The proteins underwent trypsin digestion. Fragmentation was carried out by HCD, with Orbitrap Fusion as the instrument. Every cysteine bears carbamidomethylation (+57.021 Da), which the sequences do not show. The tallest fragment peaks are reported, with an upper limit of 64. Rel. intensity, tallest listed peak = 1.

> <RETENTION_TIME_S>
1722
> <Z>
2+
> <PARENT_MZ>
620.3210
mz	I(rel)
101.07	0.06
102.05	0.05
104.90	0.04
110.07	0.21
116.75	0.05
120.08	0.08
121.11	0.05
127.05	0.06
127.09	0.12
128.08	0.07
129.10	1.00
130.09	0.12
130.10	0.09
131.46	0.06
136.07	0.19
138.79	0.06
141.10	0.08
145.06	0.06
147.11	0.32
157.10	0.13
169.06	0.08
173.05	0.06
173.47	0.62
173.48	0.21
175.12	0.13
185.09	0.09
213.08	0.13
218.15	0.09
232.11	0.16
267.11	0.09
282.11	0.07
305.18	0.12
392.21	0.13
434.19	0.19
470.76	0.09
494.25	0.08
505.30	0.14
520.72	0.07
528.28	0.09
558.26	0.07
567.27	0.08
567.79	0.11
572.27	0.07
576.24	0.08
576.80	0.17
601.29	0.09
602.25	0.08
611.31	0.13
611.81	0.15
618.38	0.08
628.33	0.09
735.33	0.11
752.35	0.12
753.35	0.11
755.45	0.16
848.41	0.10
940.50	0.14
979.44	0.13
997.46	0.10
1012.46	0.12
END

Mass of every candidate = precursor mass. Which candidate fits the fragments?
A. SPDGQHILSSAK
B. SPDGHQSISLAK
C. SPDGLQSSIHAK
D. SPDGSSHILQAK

Candidate A.

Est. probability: 99%
Annotation:
129.10	y1-H2O+
147.11	y1+
110.07	imm(H)
576.80	y11++
755.45	y7+
611.81	precursor-NH3++
505.30	y5+
940.50	y9+
611.31	precursor-H2O++
157.10	a2+
392.21	y4+
130.09	y1-NH3+
305.18	y3+
735.33	b7+
567.79	y11-H2O++
848.41	b8+
218.15	y2+
470.76	y9++
185.09	b2+
528.28	y10++
618.38	y6+
282.11	b3-H2O+
101.07	imm(Q)